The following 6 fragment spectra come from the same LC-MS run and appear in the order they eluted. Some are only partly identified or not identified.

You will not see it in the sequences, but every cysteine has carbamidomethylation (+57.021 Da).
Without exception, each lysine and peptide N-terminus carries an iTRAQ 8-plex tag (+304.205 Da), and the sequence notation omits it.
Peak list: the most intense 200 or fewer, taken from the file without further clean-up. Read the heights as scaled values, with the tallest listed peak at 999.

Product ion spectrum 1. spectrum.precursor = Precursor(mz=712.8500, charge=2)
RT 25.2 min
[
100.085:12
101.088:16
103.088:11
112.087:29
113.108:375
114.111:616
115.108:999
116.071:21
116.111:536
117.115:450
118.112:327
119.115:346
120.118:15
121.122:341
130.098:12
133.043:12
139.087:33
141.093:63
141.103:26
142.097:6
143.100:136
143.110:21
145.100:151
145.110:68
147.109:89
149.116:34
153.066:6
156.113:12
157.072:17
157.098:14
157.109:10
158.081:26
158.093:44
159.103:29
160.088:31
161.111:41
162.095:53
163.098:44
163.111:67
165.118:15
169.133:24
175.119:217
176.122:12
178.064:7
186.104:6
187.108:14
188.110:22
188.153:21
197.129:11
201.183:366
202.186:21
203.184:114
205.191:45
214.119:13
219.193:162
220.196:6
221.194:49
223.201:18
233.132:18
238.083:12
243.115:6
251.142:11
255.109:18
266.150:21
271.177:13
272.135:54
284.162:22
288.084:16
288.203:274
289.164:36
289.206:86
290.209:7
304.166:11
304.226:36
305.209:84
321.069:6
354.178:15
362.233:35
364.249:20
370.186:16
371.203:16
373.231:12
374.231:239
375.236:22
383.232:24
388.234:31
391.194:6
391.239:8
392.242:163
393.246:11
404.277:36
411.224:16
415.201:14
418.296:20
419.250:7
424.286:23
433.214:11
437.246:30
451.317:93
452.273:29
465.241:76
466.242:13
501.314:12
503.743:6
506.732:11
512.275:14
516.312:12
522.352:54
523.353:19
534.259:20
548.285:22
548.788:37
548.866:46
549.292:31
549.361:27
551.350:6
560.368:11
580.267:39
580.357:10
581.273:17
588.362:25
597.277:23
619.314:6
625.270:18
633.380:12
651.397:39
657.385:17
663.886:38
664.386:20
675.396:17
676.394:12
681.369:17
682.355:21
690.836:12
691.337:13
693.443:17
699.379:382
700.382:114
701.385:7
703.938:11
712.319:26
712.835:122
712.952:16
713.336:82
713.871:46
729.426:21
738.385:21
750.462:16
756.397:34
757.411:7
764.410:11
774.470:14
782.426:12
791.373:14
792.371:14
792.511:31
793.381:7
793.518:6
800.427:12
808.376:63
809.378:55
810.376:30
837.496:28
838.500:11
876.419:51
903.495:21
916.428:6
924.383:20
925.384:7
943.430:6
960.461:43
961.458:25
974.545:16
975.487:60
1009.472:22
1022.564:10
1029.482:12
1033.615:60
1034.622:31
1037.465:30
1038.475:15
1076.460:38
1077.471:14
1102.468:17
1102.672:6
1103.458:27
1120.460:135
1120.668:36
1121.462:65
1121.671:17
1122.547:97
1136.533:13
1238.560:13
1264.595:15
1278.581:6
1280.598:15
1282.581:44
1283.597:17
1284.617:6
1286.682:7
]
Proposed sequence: CCTE[Dehydrated]SLVNR
Est. probability: 0.75
Other possibilities: CCTES[Dehydrated]LVNR (confidence 0.15)
Labelled peaks (first sequence): 175.119 y1 +R, 289.164 y2 +N, 388.234 y3 +V, 501.314 y4 +L, 699.379 y6 +E[Dehydrated]S, 800.427 y7 +T, 960.461 y8 +C, 465.241 b1 +C, 625.270 b2 +C, 924.383 b5 +TE[Dehydrated]S, 1037.465 b6 +L, 1136.533 b7 +V, 157.109 y1-18, 158.093 y1-17, 272.135 y2-17, 371.203 y3-17, 681.369 y6-18, 682.355 y6-17, 782.426 y7-18, 943.430 y8-17, 437.246 a1, 597.277 a2, 1009.472 a6, 112.087 R-17 immonium, 133.043 C(cam) immonium, 113.108 tag reporter, 114.111 tag reporter, 115.108 tag reporter, 116.111 tag reporter, 117.115 tag reporter, 118.112 tag reporter, 119.115 tag reporter, 120.118 tag reporter, 121.122 tag reporter, 176.122 y1 isotope, 466.242 b1 isotope, 700.382 y6 isotope, 701.385 y6 2nd isotope, 925.384 b5 isotope, 961.458 y8 isotope, 1038.475 b6 isotope

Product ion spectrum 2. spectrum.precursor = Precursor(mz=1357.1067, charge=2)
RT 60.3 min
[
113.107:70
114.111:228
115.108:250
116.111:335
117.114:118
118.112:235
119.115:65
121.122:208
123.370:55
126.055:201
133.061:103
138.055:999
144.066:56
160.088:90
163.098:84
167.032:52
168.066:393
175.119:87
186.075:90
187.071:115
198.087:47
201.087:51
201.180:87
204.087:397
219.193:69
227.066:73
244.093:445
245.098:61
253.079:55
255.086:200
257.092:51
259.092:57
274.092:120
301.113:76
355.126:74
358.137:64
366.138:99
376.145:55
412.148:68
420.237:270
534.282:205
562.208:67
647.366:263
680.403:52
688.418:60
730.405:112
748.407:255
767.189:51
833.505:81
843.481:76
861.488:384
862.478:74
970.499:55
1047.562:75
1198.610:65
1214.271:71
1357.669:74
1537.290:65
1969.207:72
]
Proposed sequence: DNLTLWTSDTQGDEAEAGEGGEN
Est. probability: 0.90
Labelled peaks: 133.061 y1 +N, 376.145 y4 +GGE, 562.208 y6 +GE, 420.237 b1 +D, 534.282 b2 +N, 647.366 b3 +L, 748.407 b4 +T, 861.488 b5 +L, 1047.562 b6 +W, 244.093 y2-18, 301.113 y3-18, 358.137 y4-18, 730.405 b4-18, 843.481 b5-18, 833.505 a5, 113.107 tag reporter, 114.111 tag reporter, 115.108 tag reporter, 116.111 tag reporter, 117.114 tag reporter, 118.112 tag reporter, 119.115 tag reporter, 121.122 tag reporter, 245.098 y2-18 isotope

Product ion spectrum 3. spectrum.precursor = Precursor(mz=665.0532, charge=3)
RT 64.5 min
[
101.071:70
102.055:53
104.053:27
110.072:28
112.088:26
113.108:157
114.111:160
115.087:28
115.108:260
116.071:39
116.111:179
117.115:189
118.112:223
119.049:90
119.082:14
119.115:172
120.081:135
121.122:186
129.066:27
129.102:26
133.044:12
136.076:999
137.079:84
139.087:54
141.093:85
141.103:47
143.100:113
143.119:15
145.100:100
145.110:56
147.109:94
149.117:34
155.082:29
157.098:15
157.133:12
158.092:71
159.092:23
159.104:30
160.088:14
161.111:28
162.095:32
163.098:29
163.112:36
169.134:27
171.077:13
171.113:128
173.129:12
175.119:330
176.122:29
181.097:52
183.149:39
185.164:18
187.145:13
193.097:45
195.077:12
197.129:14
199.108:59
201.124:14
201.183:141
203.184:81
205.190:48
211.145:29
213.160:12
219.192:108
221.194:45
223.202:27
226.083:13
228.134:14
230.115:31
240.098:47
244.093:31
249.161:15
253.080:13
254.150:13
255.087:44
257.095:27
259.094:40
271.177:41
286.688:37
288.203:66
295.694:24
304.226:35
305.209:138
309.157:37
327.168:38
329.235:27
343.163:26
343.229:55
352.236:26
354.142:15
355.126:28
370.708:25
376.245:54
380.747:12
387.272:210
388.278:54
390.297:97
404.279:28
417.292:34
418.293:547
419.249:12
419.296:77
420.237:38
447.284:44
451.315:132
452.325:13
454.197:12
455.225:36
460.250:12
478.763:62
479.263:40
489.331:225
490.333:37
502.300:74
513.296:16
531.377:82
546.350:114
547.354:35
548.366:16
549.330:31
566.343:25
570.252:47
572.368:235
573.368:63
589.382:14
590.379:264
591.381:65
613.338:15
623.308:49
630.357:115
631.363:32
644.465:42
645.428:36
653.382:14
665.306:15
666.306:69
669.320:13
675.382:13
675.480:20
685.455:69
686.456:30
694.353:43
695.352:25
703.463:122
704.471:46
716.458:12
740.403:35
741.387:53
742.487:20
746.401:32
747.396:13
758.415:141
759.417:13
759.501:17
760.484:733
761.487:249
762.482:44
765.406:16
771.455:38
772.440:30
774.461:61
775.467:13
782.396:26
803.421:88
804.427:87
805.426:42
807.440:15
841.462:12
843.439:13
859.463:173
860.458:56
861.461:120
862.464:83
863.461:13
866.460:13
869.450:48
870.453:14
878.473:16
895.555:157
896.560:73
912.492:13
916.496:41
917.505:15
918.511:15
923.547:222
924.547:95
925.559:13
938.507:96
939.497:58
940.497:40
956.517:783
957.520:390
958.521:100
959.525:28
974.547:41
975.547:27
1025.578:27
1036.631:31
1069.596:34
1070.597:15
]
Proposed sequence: IATLGYLPTQQDVLR picked at isotope +1
Est. probability: 0.99
Labelled peaks: 175.119 y1 +R, 288.203 y2 +L, 387.272 y3 +V, 502.300 y4 +D, 630.357 y5 +Q, 758.415 y6 +Q, 859.463 y7 +T, 956.517 y8 +P, 478.763 y8^2+, 1069.596 y9 +L, 418.293 b1 +I, 489.331 b2 +A, 590.379 b3 +T, 703.463 b4 +L, 760.484 b5 +G, 923.547 b6 +Y, 1036.631 b7 +L, 158.092 y1-17, 271.177 y2-17, 613.338 y5-17, 740.403 y6-18, 741.387 y6-17, 370.708 y6-18^2+, 841.462 y7-18, 938.507 y8-18, 939.497 y8-17, 572.368 b3-18, 685.455 b4-18, 742.487 b5-18, 390.297 a1, 895.555 a6, 143.119 int. LG-28, 171.113 int. LG, 181.097 int. PT-18, 183.149 int. LP-28, 185.164 int. VL-28, 199.108 int. PT, 211.145 int. LP, 213.160 int. VL, 230.115 int. TQ, 244.093 int. QD, 309.157 int. PTQ-18, 327.168 int. PTQ, 343.163 int. QDV, 455.225 int. PTQQ, 570.252 int. PTQQD, 669.320 int. PTQQDV, 101.071 Q immonium, 112.088 R-17 immonium, 136.076 Y immonium, 113.108 tag reporter, 114.111 tag reporter, 115.108 tag reporter, 116.111 tag reporter, 117.115 tag reporter, 118.112 tag reporter, 119.115 tag reporter, 121.122 tag reporter, 137.079 Y immonium isotope, 176.122 y1 isotope, 388.278 y3 isotope, 419.296 b1 isotope, 479.263 y8^2+ isotope, 490.333 b2 isotope, 573.368 b3-18 isotope, 591.381 b3 isotope, 631.363 y5 isotope, 686.456 b4-18 isotope, 704.471 b4 isotope, 759.417 y6 isotope, 761.487 b5 isotope, 860.458 y7 isotope, 896.560 a6 isotope, 924.547 b6 isotope, 940.497 y8-17 isotope, 957.520 y8 isotope, 958.521 y8 2nd isotope, 959.525 y8 3rd isotope, 1070.597 y9 isotope

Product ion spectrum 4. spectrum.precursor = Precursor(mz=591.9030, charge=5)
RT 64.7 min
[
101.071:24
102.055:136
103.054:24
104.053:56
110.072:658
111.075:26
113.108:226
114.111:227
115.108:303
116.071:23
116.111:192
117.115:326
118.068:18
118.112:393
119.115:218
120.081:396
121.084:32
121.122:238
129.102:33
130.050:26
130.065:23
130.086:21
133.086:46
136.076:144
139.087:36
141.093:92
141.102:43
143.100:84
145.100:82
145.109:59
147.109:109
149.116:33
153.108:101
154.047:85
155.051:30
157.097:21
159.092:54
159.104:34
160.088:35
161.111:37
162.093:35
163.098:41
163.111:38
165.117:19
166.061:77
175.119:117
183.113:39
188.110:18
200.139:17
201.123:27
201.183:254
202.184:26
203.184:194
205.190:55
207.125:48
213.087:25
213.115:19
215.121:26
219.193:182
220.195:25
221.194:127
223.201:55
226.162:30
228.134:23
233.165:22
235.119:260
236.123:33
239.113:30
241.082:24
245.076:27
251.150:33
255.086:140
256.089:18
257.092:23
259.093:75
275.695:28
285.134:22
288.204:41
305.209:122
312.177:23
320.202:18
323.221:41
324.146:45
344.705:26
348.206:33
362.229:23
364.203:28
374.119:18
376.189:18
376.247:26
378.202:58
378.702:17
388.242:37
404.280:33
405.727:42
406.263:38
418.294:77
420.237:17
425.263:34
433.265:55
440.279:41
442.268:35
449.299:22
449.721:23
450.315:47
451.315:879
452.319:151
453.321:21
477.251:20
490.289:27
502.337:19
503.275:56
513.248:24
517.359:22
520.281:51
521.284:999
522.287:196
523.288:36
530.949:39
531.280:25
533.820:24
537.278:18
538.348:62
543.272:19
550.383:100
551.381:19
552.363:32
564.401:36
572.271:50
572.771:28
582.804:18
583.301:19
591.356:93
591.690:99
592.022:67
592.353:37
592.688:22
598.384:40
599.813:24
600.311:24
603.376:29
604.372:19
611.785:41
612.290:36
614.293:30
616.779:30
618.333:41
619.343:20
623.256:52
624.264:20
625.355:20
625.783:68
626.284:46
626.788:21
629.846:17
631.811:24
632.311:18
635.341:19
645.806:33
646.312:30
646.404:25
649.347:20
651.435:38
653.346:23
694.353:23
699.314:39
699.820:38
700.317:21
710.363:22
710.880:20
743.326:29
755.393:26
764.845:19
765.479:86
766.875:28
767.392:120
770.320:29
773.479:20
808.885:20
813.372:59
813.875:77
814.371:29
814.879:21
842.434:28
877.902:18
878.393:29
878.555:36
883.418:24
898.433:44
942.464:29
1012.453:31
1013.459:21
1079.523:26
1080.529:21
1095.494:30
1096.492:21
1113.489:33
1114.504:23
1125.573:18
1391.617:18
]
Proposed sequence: TDPHLCDFLETHFLDEEVK picked at isotope +2
Est. probability: 0.99
Labelled peaks: 451.315 y1 +K, 226.162 y1^2+, 550.383 y2 +V, 275.695 y2^2+, 406.263 b1 +T, 521.284 b2 +D, 618.333 b3 +P, 755.393 b4 +H, 378.202 b4^2+, 572.271 b7^2+ +LCD, 645.806 b8^2+ +F, 766.875 b10^2+ +LE, 767.392 y10-17^2+, 503.275 b2-18, 374.119 int. DEE, 623.256 int. PHLCD, 770.320 int. PHLCDF, 102.055 E immonium, 110.072 H immonium, 305.209 cleaved tag, 113.108 tag reporter, 114.111 tag reporter, 115.108 tag reporter, 116.111 tag reporter, 117.115 tag reporter, 118.112 tag reporter, 119.115 tag reporter, 121.122 tag reporter, 111.075 H immonium isotope, 378.702 b4^2+ isotope, 452.319 y1 isotope, 453.321 y1 2nd isotope, 522.287 b2 isotope, 523.288 b2 2nd isotope, 572.771 b7^2+ isotope, 619.343 b3 isotope, 624.264 int. PHLCD isotope, 646.312 b8^2+ isotope

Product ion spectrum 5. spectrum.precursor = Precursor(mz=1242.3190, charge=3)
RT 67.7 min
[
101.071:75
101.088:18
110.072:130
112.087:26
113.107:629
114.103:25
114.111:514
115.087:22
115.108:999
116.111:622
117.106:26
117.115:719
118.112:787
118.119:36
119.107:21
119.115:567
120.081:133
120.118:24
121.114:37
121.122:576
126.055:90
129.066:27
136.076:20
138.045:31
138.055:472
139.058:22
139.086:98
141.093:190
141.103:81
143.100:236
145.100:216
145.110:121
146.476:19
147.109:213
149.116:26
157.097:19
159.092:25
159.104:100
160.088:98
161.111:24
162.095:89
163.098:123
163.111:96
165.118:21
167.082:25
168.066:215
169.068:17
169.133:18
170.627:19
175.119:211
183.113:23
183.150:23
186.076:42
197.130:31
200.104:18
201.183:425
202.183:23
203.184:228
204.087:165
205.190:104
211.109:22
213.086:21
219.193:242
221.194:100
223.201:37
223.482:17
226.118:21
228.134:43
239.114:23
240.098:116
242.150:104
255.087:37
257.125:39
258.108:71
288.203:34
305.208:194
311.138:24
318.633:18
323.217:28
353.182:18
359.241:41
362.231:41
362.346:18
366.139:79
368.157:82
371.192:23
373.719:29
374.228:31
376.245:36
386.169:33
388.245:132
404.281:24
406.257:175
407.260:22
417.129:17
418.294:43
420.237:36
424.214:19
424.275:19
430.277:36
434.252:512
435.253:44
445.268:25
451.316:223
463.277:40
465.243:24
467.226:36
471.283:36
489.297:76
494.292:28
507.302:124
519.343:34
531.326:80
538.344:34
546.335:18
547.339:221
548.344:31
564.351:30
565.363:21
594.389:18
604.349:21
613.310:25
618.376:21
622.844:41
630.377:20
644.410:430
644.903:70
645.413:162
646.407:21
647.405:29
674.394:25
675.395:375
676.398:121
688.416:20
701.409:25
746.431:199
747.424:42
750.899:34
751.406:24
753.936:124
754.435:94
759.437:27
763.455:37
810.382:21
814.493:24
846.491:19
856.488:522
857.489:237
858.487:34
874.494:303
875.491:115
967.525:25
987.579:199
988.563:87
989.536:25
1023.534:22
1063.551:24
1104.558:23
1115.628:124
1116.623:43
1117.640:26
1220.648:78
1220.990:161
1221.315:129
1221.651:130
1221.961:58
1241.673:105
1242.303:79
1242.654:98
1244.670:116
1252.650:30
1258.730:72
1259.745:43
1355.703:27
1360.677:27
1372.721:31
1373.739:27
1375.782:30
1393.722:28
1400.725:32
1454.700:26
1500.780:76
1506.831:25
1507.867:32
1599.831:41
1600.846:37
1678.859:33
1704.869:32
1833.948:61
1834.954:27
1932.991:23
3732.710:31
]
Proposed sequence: ELQAQLQEQQVQVEM[Oxidation]DMSKPDLTAALR picked at isotope +1
Est. probability: 0.90
Other possibilities: ELQAQLQEQQVQVEMDM[Oxidation]SKPDLTAALR picked at isotope +1 (confidence 0.10)
Labelled peaks (first sequence): 175.119 y1 +R, 288.203 y2 +L, 359.241 y3 +A, 430.277 y4 +A, 531.326 y5 +T, 644.410 y6 +L, 759.437 y7 +D, 856.488 y8 +P, 644.903 y9^2+ +K, 688.416 y10^2+ +S, 753.936 y11^2+ +M, 434.252 b1 +E, 547.339 b2 +L, 675.395 b3 +Q, 746.431 b4 +A, 874.494 b5 +Q, 987.579 b6 +L, 1115.628 b7 +Q, 1244.670 b8 +E, 1372.721 b9 +Q, 1500.780 b10 +Q, 420.237 y8-17^2+, 1360.677 y21-17^2+, 1355.703 b9-17, 406.257 a1, 519.343 a2, 647.405 a3, 1220.648 prec-64^3+, 353.182 int. LQE-18, 368.157 int. QEQ-18, 371.192 int. LQE, 386.169 int. QEQ, 101.071 Q immonium, 112.087 R-17 immonium, 113.107 tag reporter, 114.103 tag reporter, 114.111 tag reporter, 115.108 tag reporter, 116.111 tag reporter, 117.106 tag reporter, 117.115 tag reporter, 118.112 tag reporter, 118.119 tag reporter, 119.107 tag reporter, 119.115 tag reporter, 120.118 tag reporter, 121.114 tag reporter, 121.122 tag reporter, 407.260 a1 isotope, 435.253 b1 isotope, 548.344 b2 isotope, 645.413 y6 isotope, 676.398 b3 isotope, 754.435 y11^2+ isotope, 857.489 y8 isotope, 858.487 y8 2nd isotope, 875.491 b5 isotope, 1116.623 b7 isotope, 1220.990 prec-64^3+ isotope, 1221.315 prec-64^3+ 2nd isotope, 1221.651 prec-64^3+ 3rd isotope

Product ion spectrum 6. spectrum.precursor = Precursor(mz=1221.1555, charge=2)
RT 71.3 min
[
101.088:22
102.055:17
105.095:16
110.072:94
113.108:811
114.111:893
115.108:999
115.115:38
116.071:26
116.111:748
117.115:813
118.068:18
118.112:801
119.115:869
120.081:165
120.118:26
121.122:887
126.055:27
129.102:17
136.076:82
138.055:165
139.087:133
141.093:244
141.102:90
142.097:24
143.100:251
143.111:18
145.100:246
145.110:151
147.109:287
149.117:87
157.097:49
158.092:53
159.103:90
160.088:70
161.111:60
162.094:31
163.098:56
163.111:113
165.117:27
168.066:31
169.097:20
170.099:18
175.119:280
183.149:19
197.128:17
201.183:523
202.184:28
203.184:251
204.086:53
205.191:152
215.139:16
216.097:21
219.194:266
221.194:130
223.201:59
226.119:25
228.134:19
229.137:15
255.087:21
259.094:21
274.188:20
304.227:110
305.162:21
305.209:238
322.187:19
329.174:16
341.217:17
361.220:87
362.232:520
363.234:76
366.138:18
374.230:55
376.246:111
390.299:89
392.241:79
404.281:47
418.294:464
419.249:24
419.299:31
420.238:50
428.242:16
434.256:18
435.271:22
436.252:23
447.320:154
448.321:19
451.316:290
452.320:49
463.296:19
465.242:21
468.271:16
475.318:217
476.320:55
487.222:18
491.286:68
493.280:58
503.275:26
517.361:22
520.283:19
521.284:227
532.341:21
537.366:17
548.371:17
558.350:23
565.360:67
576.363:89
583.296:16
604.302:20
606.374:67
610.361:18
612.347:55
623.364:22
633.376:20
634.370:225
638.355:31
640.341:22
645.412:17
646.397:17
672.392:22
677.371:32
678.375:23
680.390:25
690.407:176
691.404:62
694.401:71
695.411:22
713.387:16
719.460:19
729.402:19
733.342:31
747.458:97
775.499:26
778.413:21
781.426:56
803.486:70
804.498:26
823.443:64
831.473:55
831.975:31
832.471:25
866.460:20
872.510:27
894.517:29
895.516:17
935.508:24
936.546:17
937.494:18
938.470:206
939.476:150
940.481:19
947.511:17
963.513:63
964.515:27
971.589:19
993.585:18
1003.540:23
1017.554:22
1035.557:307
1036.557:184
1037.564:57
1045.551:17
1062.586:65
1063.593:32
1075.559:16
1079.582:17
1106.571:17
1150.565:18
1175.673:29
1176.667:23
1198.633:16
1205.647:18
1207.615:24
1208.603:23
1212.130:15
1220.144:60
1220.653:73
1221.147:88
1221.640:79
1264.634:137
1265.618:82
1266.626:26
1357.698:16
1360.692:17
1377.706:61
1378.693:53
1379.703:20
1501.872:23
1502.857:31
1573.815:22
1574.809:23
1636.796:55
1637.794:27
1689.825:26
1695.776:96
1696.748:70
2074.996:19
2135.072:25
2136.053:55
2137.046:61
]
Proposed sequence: GITNLCVIGGDGSLTGANIFR picked at isotope +2
Est. probability: 0.75
Other possibilities: GITNLCVIGGDGSLTGANLFR picked at isotope +2 (confidence 0.25)
Labelled peaks (first sequence): 175.119 y1 +R, 322.187 y2 +F, 435.271 y3 +I, 677.371 y6 +GAN, 778.413 y7 +T, 1035.557 y10 +GSL, 1150.565 y11 +D, 1207.615 y12 +G, 604.302 y12^2+, 1264.634 y13 +G, 1377.706 y14 +I, 1636.796 y16 +CV, 362.232 b1 +G, 475.318 b2 +I, 576.363 b3 +T, 690.407 b4 +N, 803.486 b5 +L, 963.513 b6 +C, 1062.586 b7 +V, 1175.673 b8 +I, 158.092 y1-17, 305.162 y2-17, 1017.554 y10-18, 1360.692 y14-17, 558.350 b3-18, 672.392 b4-18, 1045.551 b7-17, 447.320 a2, 548.371 a3, 775.499 a5, 1220.144 prec^2+, 228.134 int. IGG, 305.209 cleaved tag, 113.108 tag reporter, 114.111 tag reporter, 115.108 tag reporter, 115.115 tag reporter, 116.111 tag reporter, 117.115 tag reporter, 118.112 tag reporter, 119.115 tag reporter, 120.118 tag reporter, 121.122 tag reporter, 363.234 b1 isotope, 448.321 a2 isotope, 476.320 b2 isotope, 678.375 y6 isotope, 691.404 b4 isotope, 964.515 b6 isotope, 1036.557 y10 isotope, 1037.564 y10 2nd isotope, 1063.593 b7 isotope, 1176.667 b8 isotope, 1220.653 prec^2+ isotope, 1221.147 prec^2+ 2nd isotope, 1221.640 prec^2+ 3rd isotope, 1637.794 y16 isotope

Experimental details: organism=Homo sapiens. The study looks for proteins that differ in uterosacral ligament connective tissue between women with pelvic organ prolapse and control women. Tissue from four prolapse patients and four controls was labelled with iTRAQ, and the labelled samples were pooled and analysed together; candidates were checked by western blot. The sample: material: uterosacral ligament connective tissue. Enzyme: trypsin. Spectra from Q Exactive.